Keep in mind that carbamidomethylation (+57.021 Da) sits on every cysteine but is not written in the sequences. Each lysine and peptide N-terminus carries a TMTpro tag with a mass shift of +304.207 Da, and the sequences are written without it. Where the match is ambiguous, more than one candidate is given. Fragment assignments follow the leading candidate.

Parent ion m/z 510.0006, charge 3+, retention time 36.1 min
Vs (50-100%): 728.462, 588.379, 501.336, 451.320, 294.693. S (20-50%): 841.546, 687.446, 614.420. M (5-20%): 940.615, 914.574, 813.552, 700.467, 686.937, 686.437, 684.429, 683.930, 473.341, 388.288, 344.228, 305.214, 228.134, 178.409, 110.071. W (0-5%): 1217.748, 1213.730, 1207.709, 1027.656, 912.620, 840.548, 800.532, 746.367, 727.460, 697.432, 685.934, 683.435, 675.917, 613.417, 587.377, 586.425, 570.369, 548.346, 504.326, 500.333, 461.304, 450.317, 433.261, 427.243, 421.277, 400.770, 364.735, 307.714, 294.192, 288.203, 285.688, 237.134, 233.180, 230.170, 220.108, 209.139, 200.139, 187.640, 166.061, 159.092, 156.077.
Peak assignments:
- Imm-H, 110.071
- internal-IN-CO, 200.139
- internal-VH-CO, 209.139
- internal-IN, 228.134
- internal-VH, 237.134
- y_2 2+, 294.693
- intact tag, 305.214
- y_3 2+, 344.228
- y_4 2+, 400.770
- y_1, 451.320
- a_2, 473.341
- b_2, 501.336
- parent-NH3 3+, 504.326
- y_2-H2O, 570.369
- a_3, 586.425
- y_2, 588.379
- b_3, 614.420
- y_3, 687.446
- a_4, 700.467
- b_4, 728.462
- y_4, 800.532
- a_5, 813.552
- b_5, 841.546
- a_6, 912.620
- y_5, 914.574
- b_6, 940.615
- y_6, 1027.656
Rank 1: PVINIVHK (confident, 99%)
Modifications: only the fixed ones; Chemical formula: C59[13C]14H124N14[15N]4O16; Calculated mass: 1526.9794 Da; Precursor mass error: +0.4 ppm; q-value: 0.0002; Taxon: Homo sapiens; Measured neutral mass: 1526.980 Da; Residues whose order the peaks leave open: P1-V2

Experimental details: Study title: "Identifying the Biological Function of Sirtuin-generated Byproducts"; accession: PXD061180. The sample under study is from Homo sapiens. Recorded for this sample: strain: HCT116; material: cell lysate; extract: soluble fraction after 48-58 °C heat gradient; multiplexed treatments: water control, O-acetyl-ADP-ribose, ADP-ribose, nicotinamide, NAD, AMP (1 mM each). Protease for the digest: trypsin. Instrument: Orbitrap Fusion Lumos, HCD.